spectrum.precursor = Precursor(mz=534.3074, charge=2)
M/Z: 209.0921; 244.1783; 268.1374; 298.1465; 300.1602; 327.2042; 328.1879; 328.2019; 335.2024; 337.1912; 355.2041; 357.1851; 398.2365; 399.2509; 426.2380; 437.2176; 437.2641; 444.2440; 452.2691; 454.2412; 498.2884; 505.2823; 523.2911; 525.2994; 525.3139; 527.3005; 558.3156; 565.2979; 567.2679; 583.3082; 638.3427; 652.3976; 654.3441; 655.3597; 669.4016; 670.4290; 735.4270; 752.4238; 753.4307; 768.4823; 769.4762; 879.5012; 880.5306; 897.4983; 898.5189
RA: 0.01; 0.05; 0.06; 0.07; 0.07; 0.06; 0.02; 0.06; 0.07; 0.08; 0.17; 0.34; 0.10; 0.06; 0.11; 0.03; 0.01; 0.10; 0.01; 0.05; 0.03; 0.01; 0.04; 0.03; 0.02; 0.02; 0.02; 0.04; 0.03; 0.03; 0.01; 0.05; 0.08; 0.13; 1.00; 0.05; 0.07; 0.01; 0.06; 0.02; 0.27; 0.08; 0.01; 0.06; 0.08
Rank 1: AVEVPKEAPK
Probability: 90%
Mods: none
Chemical formula: C48H82N12O15
Mass error: -1.9 ppm
Matched intensity: 44%
Bond coverage: 5 of 9
Assigned peaks:
  300.1602 b3
  328.1879 internal VEV
  335.2024 y6 2+
  426.2380 y4-H2O
  444.2440 y4
  523.2911 internal PKEAP
  525.2994 precursor-H2O 2+
  669.4016 y6
  753.4307 b7
  879.5012 y8-H2O
  897.4983 y8

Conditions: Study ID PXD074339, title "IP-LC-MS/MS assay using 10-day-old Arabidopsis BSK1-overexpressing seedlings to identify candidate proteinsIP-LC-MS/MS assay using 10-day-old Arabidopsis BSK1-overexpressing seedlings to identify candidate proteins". The sample was sourced from Arabidopsis thaliana. Protein digestion was performed with trypsin. These are CID spectra acquired on timsTOF Pro.